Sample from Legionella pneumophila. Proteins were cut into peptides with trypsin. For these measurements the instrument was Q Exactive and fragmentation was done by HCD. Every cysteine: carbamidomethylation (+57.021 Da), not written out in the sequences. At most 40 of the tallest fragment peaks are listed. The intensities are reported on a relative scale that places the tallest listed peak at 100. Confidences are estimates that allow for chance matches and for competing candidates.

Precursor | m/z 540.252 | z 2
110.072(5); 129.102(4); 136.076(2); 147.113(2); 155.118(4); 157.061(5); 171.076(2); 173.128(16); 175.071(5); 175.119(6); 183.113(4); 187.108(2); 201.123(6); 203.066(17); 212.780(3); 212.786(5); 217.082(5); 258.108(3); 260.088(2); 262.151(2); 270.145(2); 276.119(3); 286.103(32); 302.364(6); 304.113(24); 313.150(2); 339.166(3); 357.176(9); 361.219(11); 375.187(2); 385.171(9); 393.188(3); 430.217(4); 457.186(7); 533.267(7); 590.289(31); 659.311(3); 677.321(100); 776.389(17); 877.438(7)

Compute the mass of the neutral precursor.
1078.489 Da, obtained as 2 × (m/z − 1.00728).

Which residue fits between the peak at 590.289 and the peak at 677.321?
It works out to 87.032, which fits serine (S) (residue mass 87.032).

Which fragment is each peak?
y1 +R	175.12
y2 +S	262.15
y3 +V	361.22
y5 +GD	533.27
y6 +G	590.29
y7 +S	677.32
y7 2+	339.17
y8 +V	776.39
y9 +T	877.44
b2 +SD	203.07
b3 +T	304.11
y7-H2O	659.31
y9-H2O 2+	430.22
b3-H2O	286.10
b4-H2O	385.17
a2	175.07
a3	276.12
int(TV-CO)	173.13
int(TV-H2O)	183.11
int(VS)	187.11
int(TV)	201.12
int(DT)	217.08

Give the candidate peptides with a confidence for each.
SDTVSGGDVSR
Conf.: 99%
Other contenders: nothing close

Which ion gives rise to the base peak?
Ion: y7. m/z: 677.321. Corresponds to the last 7 residues (SGGDVSR), charge 1+.

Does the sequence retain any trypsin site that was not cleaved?
No, none.

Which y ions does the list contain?
y1, y2, y3, y5, y6, y7, y8 and y9.